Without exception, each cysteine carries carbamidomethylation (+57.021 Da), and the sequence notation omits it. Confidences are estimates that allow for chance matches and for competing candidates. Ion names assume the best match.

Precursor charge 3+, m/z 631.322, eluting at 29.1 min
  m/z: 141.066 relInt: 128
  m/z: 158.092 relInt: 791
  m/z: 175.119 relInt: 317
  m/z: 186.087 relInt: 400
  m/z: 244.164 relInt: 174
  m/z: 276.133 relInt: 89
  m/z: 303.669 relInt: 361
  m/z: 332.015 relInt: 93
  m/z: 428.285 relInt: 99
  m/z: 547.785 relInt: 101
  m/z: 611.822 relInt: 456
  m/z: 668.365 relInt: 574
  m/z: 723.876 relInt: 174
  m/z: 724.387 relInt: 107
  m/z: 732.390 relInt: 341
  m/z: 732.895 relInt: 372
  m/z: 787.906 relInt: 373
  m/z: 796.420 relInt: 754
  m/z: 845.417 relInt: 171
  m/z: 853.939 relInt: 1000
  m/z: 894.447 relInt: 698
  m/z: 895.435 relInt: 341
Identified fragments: 853.939 [y13^2], 158.092 [a2], 796.420 [y12^2], 668.365 [y10^2], 611.822 [y9^2], 186.087 [b2], 787.906 [y12-NH3^2], 732.895 [y11^2+i], 732.390 [y11^2], 175.119 [y1], 723.876 [y11-NH3^2], 845.417 [y13-NH3^2]
Plausible peptides: {"NADQQLQQLQQRHER": 0.99}
Theoretical neutral mass: 1890.9409 Da; Bond coverage: 6 of 14; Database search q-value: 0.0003

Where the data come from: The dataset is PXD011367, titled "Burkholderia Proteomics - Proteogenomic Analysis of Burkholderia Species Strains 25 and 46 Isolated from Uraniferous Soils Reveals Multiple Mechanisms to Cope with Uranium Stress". The specimen is from Burkholderia sp. H5.7(2011). Sample conditions: strain: SRS-46; genome: SAMN08567954; material: cells; treatment: uranyl nitrate; dose: 1000 µM uranium; time: 1 day; medium: 4 M medium with 0.04% yeast extract. Enzymatic digestion was performed using trypsin. Recorded on Q Exactive.